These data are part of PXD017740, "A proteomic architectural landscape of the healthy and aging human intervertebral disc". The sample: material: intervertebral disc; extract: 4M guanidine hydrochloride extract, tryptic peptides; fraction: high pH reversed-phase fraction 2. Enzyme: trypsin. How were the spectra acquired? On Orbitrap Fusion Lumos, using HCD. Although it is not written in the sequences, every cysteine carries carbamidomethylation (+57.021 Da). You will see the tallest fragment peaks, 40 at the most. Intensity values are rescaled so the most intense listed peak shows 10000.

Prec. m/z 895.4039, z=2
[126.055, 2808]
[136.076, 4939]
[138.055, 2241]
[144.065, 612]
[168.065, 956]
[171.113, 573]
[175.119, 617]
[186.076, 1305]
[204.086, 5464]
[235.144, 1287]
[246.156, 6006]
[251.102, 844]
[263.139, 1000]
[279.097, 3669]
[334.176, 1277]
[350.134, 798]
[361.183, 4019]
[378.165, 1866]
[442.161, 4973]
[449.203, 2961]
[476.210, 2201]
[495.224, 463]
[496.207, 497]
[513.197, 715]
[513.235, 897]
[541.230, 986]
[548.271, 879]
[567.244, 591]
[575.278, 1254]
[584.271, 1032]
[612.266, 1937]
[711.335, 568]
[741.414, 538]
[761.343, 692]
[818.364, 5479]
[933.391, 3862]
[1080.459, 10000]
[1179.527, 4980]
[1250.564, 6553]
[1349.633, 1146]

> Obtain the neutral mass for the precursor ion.
Neutral mass: 1788.793 Da; formula: (m/z − 1.00728) × 2.

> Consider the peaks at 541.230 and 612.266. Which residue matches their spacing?
Peak-to-peak difference 71.036; matches alanine (A), residue mass 71.037.

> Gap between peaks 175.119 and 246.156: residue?
A residue mass of 71.037, that of alanine (A), matches the observed gap of 71.037.

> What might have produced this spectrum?
YDYVAVFNGGEVN(deam)DAR, 0.99

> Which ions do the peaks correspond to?
136.076 -> immonium Y, 171.113 -> int(VA), 175.119 -> y1, 235.144 -> int(YV-CO), 246.156 -> y2, 251.102 -> a2, 263.139 -> int(YV), 279.097 -> b2, 334.176 -> int(YVA), 361.183 -> y3, 378.165 -> int(DYV), 442.161 -> b3, 449.203 -> int(DYVA), 476.210 -> y4, 513.235 -> a4, 541.230 -> b4, 575.278 -> y5, 584.271 -> a5, 612.266 -> b5, 711.335 -> b6, 761.343 -> y7, 818.364 -> y8